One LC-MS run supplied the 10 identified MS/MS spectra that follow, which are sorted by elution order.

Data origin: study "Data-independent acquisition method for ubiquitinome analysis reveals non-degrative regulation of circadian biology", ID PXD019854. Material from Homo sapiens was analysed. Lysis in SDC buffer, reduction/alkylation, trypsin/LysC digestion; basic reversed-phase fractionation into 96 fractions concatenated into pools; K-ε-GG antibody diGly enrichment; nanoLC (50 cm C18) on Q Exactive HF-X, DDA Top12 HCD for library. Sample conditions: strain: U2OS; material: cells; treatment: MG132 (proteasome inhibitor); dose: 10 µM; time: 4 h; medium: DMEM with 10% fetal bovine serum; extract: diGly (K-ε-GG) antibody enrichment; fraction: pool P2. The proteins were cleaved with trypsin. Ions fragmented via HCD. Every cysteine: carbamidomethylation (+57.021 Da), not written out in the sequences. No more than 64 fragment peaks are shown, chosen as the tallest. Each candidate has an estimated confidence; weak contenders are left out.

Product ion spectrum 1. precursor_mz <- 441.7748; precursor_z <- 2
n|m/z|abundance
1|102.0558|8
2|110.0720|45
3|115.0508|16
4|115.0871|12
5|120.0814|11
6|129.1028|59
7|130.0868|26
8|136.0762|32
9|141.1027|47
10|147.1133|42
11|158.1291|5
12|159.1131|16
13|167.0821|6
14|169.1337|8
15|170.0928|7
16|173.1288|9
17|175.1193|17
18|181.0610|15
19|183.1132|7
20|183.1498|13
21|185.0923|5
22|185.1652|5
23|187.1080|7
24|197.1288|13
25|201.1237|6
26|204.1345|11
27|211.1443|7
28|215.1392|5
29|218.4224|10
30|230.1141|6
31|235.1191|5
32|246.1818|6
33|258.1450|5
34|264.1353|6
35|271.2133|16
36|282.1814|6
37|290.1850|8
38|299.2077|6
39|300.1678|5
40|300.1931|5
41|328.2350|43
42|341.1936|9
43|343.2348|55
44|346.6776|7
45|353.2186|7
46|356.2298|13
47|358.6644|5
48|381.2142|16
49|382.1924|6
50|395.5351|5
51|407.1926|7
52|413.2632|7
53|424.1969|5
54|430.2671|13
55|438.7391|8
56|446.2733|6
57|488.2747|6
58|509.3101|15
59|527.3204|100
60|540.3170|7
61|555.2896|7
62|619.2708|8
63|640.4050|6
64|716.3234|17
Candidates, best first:
- K[+114.0429]IPSPVK: confident, 99%
Precursor mass error: +1.8 ppm
Species: Homo sapiens
Observed mass: 881.535 Da
Interpreted peaks: 129.1028 = y1-H2O | 130.0868 = y1-NH3 | 147.1133 = y1 | 246.1818 = y2 | 328.2350 = a2 | 343.2348 = y3 | 356.2298 = b2 | 381.2142 = internal PSPV | 430.2671 = y4 | 509.3101 = y5-H2O | 527.3204 = y5 | 540.3170 = b4 | 640.4050 = y6

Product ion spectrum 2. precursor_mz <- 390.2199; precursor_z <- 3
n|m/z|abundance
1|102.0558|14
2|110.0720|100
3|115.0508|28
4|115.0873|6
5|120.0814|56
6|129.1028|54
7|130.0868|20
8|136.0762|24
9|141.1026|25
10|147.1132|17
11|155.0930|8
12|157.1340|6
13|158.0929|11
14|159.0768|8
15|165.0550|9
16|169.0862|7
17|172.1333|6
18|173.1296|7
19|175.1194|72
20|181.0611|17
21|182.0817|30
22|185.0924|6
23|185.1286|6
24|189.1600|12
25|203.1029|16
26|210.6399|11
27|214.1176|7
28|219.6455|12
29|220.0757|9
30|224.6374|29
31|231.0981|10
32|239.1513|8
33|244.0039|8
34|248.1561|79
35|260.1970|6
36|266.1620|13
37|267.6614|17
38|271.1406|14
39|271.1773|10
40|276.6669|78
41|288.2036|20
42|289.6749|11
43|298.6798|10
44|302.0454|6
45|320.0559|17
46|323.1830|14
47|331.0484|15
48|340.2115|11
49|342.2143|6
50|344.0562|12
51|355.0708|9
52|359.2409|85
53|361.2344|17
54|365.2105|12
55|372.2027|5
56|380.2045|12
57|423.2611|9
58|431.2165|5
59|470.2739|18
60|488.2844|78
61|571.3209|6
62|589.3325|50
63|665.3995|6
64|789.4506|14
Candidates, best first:
- HK[+114.0429]SITEALR: confident, 99%
Precursor mass error: +1.6 ppm
Species: Homo sapiens
Observed mass: 1167.638 Da
Interpreted peaks: 102.0558 = imm E | 110.0720 = imm H | 158.0929 = y1-NH3 | 175.1194 = y1 | 271.1773 = y2-NH3 | 288.2036 = y2 | 342.2143 = y3-NH3 | 359.2409 = y3 | 380.2045 = b2 | 431.2165 = internal SITE | 470.2739 = y4-H2O | 488.2844 = y4 | 571.3209 = y5-H2O | 589.3325 = y5 | 789.4506 = y7

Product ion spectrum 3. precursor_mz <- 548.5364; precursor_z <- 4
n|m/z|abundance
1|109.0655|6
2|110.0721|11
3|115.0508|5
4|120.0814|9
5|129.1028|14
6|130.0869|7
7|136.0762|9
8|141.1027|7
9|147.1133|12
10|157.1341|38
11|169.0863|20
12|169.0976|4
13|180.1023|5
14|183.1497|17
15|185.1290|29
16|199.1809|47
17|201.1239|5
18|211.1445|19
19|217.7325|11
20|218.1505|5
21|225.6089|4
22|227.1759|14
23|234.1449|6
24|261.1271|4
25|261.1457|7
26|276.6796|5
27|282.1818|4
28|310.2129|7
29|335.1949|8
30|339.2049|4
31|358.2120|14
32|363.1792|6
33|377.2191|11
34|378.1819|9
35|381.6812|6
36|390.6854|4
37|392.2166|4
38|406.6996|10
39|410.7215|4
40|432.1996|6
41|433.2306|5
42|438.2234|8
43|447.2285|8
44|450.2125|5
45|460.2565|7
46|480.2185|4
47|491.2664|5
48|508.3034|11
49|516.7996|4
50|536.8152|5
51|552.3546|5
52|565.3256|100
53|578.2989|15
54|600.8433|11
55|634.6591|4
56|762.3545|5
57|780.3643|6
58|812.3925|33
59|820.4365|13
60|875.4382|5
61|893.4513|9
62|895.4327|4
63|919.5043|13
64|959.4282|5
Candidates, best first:
- LLPAGHSVSGSLLM[+15.9949]PGHEASSK: probable, 90%
Precursor mass error: +2.8 ppm
Species: Homo sapiens
Observed mass: 2190.116 Da
Interpreted peaks: 110.0721 = imm H | 129.1028 = y1-H2O | 130.0869 = y1-NH3 | 147.1133 = y1 | 199.1809 = a2 | 227.1759 = b2 | 234.1449 = y2 | 282.1818 = internal LPA | 339.2049 = internal LPAG | 363.1792 = internal PAGH | 392.2166 = y4 | 406.6996 = y8(2+) | 450.2125 = internal PAGHS | 460.2565 = b10(2+) | 480.2185 = y9(2+) | 812.3925 = y8 | 895.4327 = y9-CH4SO | 919.5043 = b10 | 959.4282 = y9

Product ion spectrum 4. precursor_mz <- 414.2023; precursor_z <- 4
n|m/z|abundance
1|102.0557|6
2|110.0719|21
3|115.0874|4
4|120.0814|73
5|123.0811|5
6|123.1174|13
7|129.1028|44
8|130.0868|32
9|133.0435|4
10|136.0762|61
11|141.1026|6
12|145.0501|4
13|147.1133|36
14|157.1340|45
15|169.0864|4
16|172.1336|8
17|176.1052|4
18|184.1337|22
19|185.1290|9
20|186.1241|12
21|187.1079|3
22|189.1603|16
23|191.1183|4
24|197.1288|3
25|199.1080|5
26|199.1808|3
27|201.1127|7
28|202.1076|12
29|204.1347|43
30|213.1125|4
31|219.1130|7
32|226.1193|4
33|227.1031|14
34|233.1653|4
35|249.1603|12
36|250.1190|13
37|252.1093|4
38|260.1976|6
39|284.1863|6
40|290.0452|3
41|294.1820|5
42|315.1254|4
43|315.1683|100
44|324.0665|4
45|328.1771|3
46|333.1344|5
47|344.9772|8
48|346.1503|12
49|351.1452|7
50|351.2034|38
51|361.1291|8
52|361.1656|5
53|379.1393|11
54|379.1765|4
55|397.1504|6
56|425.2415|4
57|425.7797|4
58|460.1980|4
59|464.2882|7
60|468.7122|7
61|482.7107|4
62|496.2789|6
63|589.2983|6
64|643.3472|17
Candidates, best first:
- NYK[+114.0429]HCFPEIFGK: probable, 90%
Precursor mass error: +1.9 ppm
Species: Homo sapiens
Observed mass: 1652.780 Da
Interpreted peaks: 102.0557 = imm E | 110.0719 = imm H | 120.0814 = imm F | 129.1028 = y1-H2O | 130.0868 = y1-NH3 | 133.0435 = imm C(cam) | 136.0762 = imm Y | 147.1133 = y1 | 176.1052 = y3(2+) | 186.1241 = y2-H2O | 187.1079 = y2-NH3 | 204.1347 = y2 | 250.1190 = a2 | 351.2034 = y3 | 464.2882 = y4 | 482.7107 = b6(2+)

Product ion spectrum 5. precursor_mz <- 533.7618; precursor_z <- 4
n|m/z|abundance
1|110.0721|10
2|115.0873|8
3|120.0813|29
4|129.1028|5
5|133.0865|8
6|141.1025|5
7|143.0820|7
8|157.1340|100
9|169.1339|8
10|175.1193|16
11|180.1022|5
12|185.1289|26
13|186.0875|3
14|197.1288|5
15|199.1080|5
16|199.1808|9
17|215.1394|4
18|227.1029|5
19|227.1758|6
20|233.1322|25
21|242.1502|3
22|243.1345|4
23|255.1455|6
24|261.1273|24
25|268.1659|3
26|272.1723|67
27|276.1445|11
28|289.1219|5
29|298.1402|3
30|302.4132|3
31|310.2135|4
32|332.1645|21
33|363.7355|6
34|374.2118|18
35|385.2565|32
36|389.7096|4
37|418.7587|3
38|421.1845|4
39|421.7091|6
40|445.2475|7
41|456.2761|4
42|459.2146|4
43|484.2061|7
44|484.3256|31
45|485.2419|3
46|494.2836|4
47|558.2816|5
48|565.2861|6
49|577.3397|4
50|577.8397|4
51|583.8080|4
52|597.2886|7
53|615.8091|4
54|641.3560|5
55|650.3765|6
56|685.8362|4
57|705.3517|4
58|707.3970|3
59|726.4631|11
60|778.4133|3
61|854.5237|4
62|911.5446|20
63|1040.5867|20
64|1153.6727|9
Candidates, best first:
- LPEAADFGTTSSLHFVHM[+15.9949]R: probable, 90%
Precursor mass error: +1.1 ppm
Species: Homo sapiens
Observed mass: 2131.018 Da
Interpreted peaks: 110.0721 = imm H | 120.0813 = imm F | 175.1193 = y1 | 389.7096 = y6-CH4SO(2+) | 421.7091 = y6(2+) | 459.2146 = y3 | 494.2836 = y4-CH4SO | 558.2816 = y4 | 565.2861 = y9(2+) | 583.8080 = y10-CH4SO(2+) | 597.2886 = b6 | 615.8091 = y10(2+) | 641.3560 = y5-CH4SO | 685.8362 = y12-H2O(2+) | 705.3517 = y5 | 778.4133 = y6-CH4SO

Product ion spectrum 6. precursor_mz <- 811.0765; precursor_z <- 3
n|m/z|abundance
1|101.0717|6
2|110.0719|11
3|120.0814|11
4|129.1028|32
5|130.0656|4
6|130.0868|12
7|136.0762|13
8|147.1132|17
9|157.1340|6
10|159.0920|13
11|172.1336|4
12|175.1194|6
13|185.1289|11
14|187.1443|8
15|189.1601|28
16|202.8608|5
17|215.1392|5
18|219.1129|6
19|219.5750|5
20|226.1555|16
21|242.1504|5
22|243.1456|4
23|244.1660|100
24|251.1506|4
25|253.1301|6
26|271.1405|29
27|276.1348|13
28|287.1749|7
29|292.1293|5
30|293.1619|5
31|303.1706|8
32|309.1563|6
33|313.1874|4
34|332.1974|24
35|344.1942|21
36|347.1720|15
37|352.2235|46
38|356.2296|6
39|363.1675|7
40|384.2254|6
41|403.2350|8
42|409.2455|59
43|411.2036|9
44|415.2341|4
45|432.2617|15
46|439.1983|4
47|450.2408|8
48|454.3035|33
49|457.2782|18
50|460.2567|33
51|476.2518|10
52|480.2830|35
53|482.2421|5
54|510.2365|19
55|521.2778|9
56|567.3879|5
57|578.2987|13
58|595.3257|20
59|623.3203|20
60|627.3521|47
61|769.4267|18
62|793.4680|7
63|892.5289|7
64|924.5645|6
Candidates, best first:
- TK[+114.0429]IQDWQSM[+15.9949]YQSTHIPIPK: probable, 90%
Precursor mass error: +3.1 ppm
Species: Homo sapiens
Observed mass: 2430.208 Da
Interpreted peaks: 101.0717 = imm Q | 110.0719 = imm H | 129.1028 = y1-H2O | 130.0868 = y1-NH3 | 136.0762 = imm Y | 147.1132 = y1 | 159.0920 = imm W | 226.1555 = y2-H2O | 244.1660 = y2 | 344.1942 = b2 | 454.3035 = y4 | 457.2782 = b3 | 567.3879 = y5 | 892.5289 = y8

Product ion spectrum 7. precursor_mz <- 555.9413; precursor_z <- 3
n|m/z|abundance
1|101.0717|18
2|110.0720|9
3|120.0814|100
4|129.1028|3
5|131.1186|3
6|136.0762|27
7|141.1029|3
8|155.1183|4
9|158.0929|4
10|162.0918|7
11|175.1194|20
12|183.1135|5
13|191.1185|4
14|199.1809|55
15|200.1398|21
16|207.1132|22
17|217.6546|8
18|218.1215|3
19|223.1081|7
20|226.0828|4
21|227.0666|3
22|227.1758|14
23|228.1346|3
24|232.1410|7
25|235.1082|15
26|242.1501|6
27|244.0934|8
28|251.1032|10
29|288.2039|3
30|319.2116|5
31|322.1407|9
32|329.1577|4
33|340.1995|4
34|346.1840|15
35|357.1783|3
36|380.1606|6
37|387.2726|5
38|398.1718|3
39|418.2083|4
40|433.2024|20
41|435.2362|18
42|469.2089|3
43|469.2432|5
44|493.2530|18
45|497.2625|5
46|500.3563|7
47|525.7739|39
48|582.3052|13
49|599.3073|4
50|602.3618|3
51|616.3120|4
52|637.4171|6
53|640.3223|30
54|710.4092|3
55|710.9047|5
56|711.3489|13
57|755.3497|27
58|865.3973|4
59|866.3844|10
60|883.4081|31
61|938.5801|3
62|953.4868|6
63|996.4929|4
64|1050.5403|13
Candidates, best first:
- FSYAFPK[+114.0429]EFPYR: confident, 99%
Precursor mass error: +2.0 ppm
Species: Homo sapiens
Observed mass: 1664.802 Da
Interpreted peaks: 120.0814 = imm F | 136.0762 = imm Y | 158.0929 = y1-NH3 | 175.1194 = y1 | 207.1132 = a2 | 218.1215 = y3(2+) | 223.1081 = internal SY-CO | 235.1082 = b2 | 251.1032 = internal SY | 322.1407 = internal SYA | 340.1995 = internal PK[+114.0429] | 380.1606 = b3-H2O | 398.1718 = b3 | 418.2083 = y3-NH3 | 435.2362 = y3 | 469.2089 = b4 | 469.2432 = internal PK[+114.0429]E | 525.7739 = y7(2+) | 582.3052 = y4 | 599.3073 = y8(2+) | 616.3120 = internal FPK[+114.0429]E | 711.3489 = y5 | 953.4868 = y6 | 1050.5403 = y7

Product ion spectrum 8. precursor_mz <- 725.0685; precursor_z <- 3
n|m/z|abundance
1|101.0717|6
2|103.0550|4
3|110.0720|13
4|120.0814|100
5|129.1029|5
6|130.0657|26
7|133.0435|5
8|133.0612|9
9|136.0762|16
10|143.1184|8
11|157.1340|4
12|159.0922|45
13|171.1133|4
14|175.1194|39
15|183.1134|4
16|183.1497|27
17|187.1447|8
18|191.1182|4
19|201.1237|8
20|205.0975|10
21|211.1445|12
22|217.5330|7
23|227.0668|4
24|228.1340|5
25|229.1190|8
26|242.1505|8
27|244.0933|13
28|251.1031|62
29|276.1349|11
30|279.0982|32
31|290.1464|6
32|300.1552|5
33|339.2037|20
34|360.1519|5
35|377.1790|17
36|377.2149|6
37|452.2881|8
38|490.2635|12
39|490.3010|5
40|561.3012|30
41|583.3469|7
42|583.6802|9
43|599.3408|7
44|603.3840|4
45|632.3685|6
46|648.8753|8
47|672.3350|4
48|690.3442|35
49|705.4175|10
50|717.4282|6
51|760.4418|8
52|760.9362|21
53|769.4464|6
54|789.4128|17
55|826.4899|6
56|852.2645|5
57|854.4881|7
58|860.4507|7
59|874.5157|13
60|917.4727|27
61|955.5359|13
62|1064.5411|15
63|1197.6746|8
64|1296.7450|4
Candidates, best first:
- DYFPIQLVK[+114.0429]THNLLTTR: confident, 99%
Precursor mass error: +6.7 ppm
Species: Homo sapiens
Observed mass: 2172.184 Da
Interpreted peaks: 101.0717 = imm Q | 110.0720 = imm H | 120.0814 = imm F | 136.0762 = imm Y | 175.1194 = y1 | 183.1497 = internal PI-CO | 211.1445 = internal PI | 228.1340 = internal NL | 242.1505 = internal IQ | 251.1031 = a2 | 279.0982 = b2 | 339.2037 = internal PIQ | 377.2149 = y3 | 452.2881 = internal PIQL | 490.3010 = y4 | 583.3469 = y14(3+) | 583.6802 = y14(3+) isotope | 599.3408 = y9(2+) | 603.3840 = y5 | 632.3685 = y15(3+) | 648.8753 = y10(2+) | 705.4175 = y11(2+) | 717.4282 = y6 | 760.4418 = y12-H2O(2+) | 760.9362 = y12-NH3(2+) | 769.4464 = y12(2+) | 854.4881 = y7 | 874.5157 = y14(2+) | 955.5359 = y8 | 1197.6746 = y9 | 1296.7450 = y10
Probable second peptide in the scan: DQGSCGSCWAFGAVEAISDR (3+), giving 244.0933 = b2 | 290.1464 = y2 | 377.1790 = y3 | 490.2635 = y4 | 561.3012 = y5 | 690.3442 = y6 | 789.4128 = y7 | 852.2645 = b8 | 860.4507 = y8 | 917.4727 = y9 | 1064.5411 = y10

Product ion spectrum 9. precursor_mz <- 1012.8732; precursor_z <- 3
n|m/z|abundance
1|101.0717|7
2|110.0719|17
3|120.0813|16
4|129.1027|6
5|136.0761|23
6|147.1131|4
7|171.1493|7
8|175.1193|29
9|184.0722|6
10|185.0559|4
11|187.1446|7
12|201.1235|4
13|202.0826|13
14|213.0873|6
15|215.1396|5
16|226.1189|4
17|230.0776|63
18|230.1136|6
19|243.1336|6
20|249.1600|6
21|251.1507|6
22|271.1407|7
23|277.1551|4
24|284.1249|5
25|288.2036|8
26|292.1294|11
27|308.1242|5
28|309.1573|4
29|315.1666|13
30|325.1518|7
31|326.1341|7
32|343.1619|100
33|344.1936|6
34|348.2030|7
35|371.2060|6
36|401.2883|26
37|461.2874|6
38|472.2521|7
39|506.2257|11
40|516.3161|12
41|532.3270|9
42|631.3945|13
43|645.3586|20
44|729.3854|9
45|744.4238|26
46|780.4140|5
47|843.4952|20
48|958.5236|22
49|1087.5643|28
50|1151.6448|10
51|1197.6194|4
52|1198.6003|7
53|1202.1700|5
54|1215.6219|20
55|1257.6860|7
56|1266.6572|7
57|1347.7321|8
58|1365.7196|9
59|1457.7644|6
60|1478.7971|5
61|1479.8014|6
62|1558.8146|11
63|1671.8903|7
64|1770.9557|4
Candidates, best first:
- NDLYQTPLHLAVITK[+114.0429]QEDVVEDLLR: confident, 99%
Precursor mass error: +1.6 ppm
Species: Homo sapiens
Observed mass: 3035.598 Da
Interpreted peaks: 101.0717 = imm Q | 110.0719 = imm H | 136.0761 = imm Y | 175.1193 = y1 | 187.1446 = internal IT-CO | 202.0826 = a2 | 215.1396 = internal IT | 230.0776 = b2 | 230.1136 = internal QT | 249.1600 = internal LY-CO | 251.1507 = internal LH | 277.1551 = internal LY | 288.2036 = y2 | 292.1294 = internal YQ | 315.1666 = a3 | 325.1518 = b3-H2O | 326.1341 = b3-NH3 | 343.1619 = b3 | 344.1936 = internal TK[+114.0429] | 348.2030 = internal PLH | 371.2060 = internal K[+114.0429]Q | 401.2883 = y3 | 461.2874 = internal PLHL | 472.2521 = internal TK[+114.0429]Q | 506.2257 = b4 | 516.3161 = y4 | 532.3270 = internal PLHLA | 631.3945 = internal PLHLAV | 645.3586 = y5 | 729.3854 = y11(2+) | 744.4238 = y6 | 843.4952 = y7 | 958.5236 = y8 | 1087.5643 = y9 | 1151.6448 = y19(2+) | 1197.6194 = y10-H2O | 1198.6003 = y10-NH3 | 1202.1700 = y20(2+) | 1215.6219 = y10 | 1257.6860 = y21-NH3(2+) | 1266.6572 = b11 | 1347.7321 = y22(2+) | 1365.7196 = b12 | 1457.7644 = y11 | 1478.7971 = b13 | 1479.8014 = b13 isotope | 1558.8146 = y12 | 1671.8903 = y13 | 1770.9557 = y14

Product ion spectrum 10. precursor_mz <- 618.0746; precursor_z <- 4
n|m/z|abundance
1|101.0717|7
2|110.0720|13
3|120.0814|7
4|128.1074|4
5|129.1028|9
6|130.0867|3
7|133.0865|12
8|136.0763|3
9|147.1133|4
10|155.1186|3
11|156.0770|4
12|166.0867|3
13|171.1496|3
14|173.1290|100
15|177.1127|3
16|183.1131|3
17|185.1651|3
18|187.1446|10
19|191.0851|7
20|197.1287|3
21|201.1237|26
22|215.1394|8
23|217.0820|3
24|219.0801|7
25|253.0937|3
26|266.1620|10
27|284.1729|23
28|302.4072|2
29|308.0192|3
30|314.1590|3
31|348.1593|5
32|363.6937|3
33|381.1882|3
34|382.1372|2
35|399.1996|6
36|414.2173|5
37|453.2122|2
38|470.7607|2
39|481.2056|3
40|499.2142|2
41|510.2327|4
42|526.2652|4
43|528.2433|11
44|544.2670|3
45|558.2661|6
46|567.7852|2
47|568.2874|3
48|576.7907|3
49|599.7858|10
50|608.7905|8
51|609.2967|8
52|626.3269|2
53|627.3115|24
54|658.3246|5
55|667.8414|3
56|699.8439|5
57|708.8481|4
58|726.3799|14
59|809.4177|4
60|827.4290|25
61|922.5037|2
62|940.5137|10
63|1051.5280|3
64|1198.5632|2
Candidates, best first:
- TVM[+15.9949]AM[+15.9949]GILHTIDTILTVVEDHK: confident, 99%
Precursor mass error: +1.5 ppm
Species: Homo sapiens
Observed mass: 2468.269 Da
Interpreted peaks: 110.0720 = imm H | 129.1028 = y1-H2O | 130.0867 = y1-NH3 | 147.1133 = y1 | 173.1290 = a2 | 183.1131 = b2-H2O | 187.1446 = internal TI-CO | 191.0851 = internal M[+15.9949]A-CO | 197.1287 = internal TI-H2O | 201.1237 = b2 | 215.1394 = internal TI | 217.0820 = internal DT | 219.0801 = internal M[+15.9949]A | 253.0937 = internal DH | 266.1620 = y2-H2O | 284.1729 = y2 | 314.1590 = y5(2+) | 348.1593 = b3 | 363.6937 = y6(2+) | 381.1882 = y3-H2O | 382.1372 = internal EDH | 399.1996 = y3 | 414.2173 = y7(2+) | 470.7607 = y8(2+) | 481.2056 = internal VEDH | 510.2327 = y4-H2O | 528.2433 = y4 | 544.2670 = b10(2+) | 609.2967 = y5-H2O | 627.3115 = y5 | 658.3246 = b12(2+) | 699.8439 = b13-H2O(2+) | 708.8481 = b13(2+) | 726.3799 = y6 | 809.4177 = y7-H2O | 827.4290 = y7 | 922.5037 = y8-H2O | 940.5137 = y8